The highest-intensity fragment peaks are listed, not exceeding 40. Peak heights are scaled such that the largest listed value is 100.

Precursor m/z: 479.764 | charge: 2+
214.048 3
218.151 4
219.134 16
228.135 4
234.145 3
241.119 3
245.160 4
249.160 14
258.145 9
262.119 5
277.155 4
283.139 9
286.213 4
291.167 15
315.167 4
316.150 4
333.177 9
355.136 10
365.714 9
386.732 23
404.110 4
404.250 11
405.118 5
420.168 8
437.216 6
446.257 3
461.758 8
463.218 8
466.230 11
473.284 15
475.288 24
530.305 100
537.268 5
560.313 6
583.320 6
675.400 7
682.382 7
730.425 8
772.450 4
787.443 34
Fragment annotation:
* 234.145 = y2
* 291.167 = y3
* 404.250 = y4
* 475.288 = y5
* 675.400 = y6
* 772.450 = y7
* 386.732 = y7++
* 466.230 = b4-H2O
* 537.268 = b5-H2O
* 258.145 = int. LGS
Plausible peptides:
  EGPK[+72.0211]ALGSK (confidence 0.90)
PTMs: lactylation on K4 | Elemental formula: C41H71N11O15 | Monoisotopic mass: 957.5131 Da | Bond coverage: 6 of 8 | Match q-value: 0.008 | Observed mass: 957.513 Da

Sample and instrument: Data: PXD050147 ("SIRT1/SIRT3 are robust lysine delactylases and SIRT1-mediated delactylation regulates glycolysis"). The biological material was derived from Homo sapiens. Sample conditions: strain: HepG2; material: cells; health: hepatoblastoma; genotype: SIRT1 knockout; extract: lysine lactylation peptide enrichment (pan anti-Kla). Enzyme: trypsin. Fragmentation: HCD; instrument: Q Exactive HF.